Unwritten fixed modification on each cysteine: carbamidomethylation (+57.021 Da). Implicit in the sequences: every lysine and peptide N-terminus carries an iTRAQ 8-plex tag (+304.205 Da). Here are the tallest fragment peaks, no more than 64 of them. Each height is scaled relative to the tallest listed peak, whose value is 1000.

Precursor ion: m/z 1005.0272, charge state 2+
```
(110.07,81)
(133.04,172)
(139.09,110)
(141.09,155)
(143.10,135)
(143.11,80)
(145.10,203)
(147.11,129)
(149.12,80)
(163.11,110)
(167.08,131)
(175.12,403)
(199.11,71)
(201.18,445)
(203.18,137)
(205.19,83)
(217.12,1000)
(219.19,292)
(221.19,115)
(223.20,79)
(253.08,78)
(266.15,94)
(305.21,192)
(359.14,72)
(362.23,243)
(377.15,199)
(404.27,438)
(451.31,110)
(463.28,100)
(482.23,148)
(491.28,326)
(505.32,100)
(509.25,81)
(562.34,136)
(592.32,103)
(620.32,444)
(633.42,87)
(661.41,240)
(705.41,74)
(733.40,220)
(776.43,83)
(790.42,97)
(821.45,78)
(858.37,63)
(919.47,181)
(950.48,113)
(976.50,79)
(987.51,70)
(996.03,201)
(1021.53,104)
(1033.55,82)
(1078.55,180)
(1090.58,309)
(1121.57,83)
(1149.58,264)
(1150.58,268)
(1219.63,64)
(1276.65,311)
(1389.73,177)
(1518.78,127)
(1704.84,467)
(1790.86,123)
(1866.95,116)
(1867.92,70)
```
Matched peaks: 175.12 [y1+ +R], 776.43 [y7+], 1090.58 [y11+], 1219.63 [y12+ +E], 1276.65 [y13+ +G], 1389.73 [y14+ +L], 1518.78 [y15+ +E], 362.23 [b1+ +G], 491.28 [b2+ +E], 620.32 [b3+ +E], 733.40 [b4+ +L], 790.42 [b5+ +G], 919.47 [b6+ +E], 463.28 [a2+], 592.32 [a3+], 705.41 [a4+], 996.03 [p-H2O++]
Peptide call: GEELGEGGSLNTSSLVR 99%
PTMs: only the fixed ones | Molecular formula: C76[13C]7H141N24[15N]O32 | Error: +0.9 ppm | Explained intensity: 31% | Backbone bonds with an ion: 8 of 16 | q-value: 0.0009 | Taxon: Penaeus vannamei | Precursor neutral mass: 2008.040 Da

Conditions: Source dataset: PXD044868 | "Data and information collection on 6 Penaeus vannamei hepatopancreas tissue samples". The sample was obtained from Penaeus vannamei. The digest was prepared with trypsin. The spectra were recorded on Q Exactive HF.